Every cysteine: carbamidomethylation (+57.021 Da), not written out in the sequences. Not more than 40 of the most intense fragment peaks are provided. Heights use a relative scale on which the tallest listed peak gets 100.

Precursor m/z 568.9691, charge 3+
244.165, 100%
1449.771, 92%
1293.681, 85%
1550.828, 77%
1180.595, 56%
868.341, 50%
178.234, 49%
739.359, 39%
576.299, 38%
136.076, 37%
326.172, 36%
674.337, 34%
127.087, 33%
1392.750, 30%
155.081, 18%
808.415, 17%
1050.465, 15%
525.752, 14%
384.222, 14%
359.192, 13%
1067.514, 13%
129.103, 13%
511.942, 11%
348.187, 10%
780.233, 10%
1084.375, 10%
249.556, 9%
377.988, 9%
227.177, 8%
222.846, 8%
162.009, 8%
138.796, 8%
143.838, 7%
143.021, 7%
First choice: GPTGVLIQQHHYQAR (prob. 0.99)
Calculated monoisotopic mass: 1703.8856 Da
Share of listed intensity explained: 55%
Measured neutral mass: 1703.885 Da
Peak labels:
1449.771 → y_12
1293.681 → y_10
1550.828 → y_13
1180.595 → y_9
576.299 → b_11-NH3++
136.076 → imm. Y
674.337 → y_5
127.087 → a_2
1392.750 → y_11
155.081 → b_2
525.752 → y_8-NH3++
1067.514 → y_8
227.177 → int LI

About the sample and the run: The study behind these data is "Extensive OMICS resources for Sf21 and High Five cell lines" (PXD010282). Species in the dataset: Spodoptera frugiperda and Trichoplusia ni. Sample conditions: strain: High Five; material: cells; extract: tryptic peptides, high pH reversed-phase prefractionated; method: MaxQuant Andromeda peak list, HCD FTMS. For digestion, trypsin was used. The peak lists were processed by MaxQuant, which moves fragments of known charge to their 1+ m/z.